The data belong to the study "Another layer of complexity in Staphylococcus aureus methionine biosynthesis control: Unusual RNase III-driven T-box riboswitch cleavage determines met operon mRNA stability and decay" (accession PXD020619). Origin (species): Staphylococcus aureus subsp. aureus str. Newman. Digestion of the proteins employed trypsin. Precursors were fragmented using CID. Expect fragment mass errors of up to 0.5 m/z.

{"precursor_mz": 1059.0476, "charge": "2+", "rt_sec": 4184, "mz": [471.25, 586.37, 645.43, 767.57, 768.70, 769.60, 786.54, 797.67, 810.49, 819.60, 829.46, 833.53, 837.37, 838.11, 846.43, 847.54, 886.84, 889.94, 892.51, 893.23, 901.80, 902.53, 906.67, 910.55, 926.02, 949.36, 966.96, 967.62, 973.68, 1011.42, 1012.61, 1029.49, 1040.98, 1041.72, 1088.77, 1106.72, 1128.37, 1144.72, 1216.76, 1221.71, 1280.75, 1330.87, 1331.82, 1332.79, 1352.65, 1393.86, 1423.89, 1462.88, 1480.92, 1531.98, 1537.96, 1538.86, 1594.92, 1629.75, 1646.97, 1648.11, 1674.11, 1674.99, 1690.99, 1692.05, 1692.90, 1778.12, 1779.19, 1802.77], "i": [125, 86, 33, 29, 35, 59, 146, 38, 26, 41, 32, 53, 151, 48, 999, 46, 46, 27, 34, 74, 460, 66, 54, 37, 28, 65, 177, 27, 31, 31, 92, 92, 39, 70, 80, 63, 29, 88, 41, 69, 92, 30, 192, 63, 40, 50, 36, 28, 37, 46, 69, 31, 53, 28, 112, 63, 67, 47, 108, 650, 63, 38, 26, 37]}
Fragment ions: 471.25 -> y4+ | 586.37 -> y5+ | 786.54 -> y7+ | 1029.49 -> y9+ | 1144.72 -> y10+ | 1280.75 -> y11+ | 1393.86 -> y12+ | 1480.92 -> y13+ | 1537.96 -> y14+ | 1594.92 -> y15+ | 1692.05 -> y16+ | 846.43 -> y16++ | 910.55 -> y17++ | 966.96 -> y18++ | 837.37 -> b9+ | 973.68 -> b10+ | 1088.77 -> b11+ | 1216.76 -> b12+ | 1331.82 -> b13+ | 1531.98 -> b15+ | 1646.97 -> b16+ | 1778.12 -> b17+ | 1012.61 -> y9-NH3+ | 1462.88 -> y13-H2O+ | 819.60 -> b9-H2O+ | 901.80 -> y8+ or y17-H2O++ | 1332.79 -> b13+ M+1 | 1538.86 -> y14+ M+1 | 1648.11 -> b16+ M+1 | 1692.90 -> y16+ M+1 | 1779.19 -> b17+ M+1
Candidates, best first:
* AIIQPGGSIK[Label:13C(6)15N(2)]DQDSIDMANK[Label:13C(6)15N(2)] | 99%
Modifications: a heavy SILAC label on K10 and a heavy SILAC label on K20
Share of listed intensity explained: 74%
Bond coverage: 15 of 19
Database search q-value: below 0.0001
Protein match: Bifunctional purine biosynthesis protein PurH (purH, A6QFT1)
Protein's organism: Staphylococcus aureus